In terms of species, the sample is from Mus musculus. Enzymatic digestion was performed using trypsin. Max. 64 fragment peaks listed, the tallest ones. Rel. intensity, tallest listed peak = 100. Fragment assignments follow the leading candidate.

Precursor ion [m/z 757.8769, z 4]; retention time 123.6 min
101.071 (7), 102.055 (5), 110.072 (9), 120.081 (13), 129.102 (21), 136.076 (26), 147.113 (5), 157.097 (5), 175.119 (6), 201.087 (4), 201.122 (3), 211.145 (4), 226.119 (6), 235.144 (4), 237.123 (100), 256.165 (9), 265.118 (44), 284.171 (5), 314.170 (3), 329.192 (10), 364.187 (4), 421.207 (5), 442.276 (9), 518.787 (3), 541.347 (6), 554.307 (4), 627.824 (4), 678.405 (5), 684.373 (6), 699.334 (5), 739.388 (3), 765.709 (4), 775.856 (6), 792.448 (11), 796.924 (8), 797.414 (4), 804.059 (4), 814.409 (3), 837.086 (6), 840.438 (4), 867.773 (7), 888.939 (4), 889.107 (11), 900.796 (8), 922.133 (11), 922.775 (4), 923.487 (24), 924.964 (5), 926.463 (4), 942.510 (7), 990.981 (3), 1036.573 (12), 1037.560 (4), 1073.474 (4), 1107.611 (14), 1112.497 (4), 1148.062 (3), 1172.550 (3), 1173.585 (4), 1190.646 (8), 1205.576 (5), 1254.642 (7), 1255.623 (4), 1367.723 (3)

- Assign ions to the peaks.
  175.119: y1; 329.192: y3; 442.276: y4; 541.347: y5; 678.405: y6; 792.448: y7; 923.487: y8; 1036.573: y9; 518.787: y9++; 1107.611: y10; 554.307: y10++; 1254.642: y11; 627.824: y11++; 1367.723: y12; 684.373: y12++; 796.924: y14++; 840.438: y15++; 926.463: y17++; 990.981: y18++; 1148.062: y21++; 765.709: y21+++; 1205.576: y22++; 804.059: y22+++; 837.086: y23+++; 889.107: y25+++; 922.133: y26+++; 265.118: b2; 364.187: b3; 421.207: b4; 1190.646: y11-CH4SO; 888.939: y16-H2O++; 1173.585: y22-CH4SO++; 237.123: a2; 129.102: int(VG-CO); 157.097: int(VG); 226.119: int(PQ); 256.165: int(VGV); 314.170: int(VVD); 101.071: Imm-Q; 102.055: Imm-E; 110.072: Imm-H; 136.076: Imm-Y

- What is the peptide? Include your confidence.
  TYVGVVDGEKEGDSPQLM[Oxidation]AIMNHVLGPR, 0.99

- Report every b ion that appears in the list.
  b2, b3 and b4.

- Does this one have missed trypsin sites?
  Cleavage was missed after K10, for a total of 1.

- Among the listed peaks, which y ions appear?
  y1, y3, y4, y5, y6, y7, y8, y9, y10, y11, y12, y14, y15, y17, y18, y21, y22, y23, y25 and y26.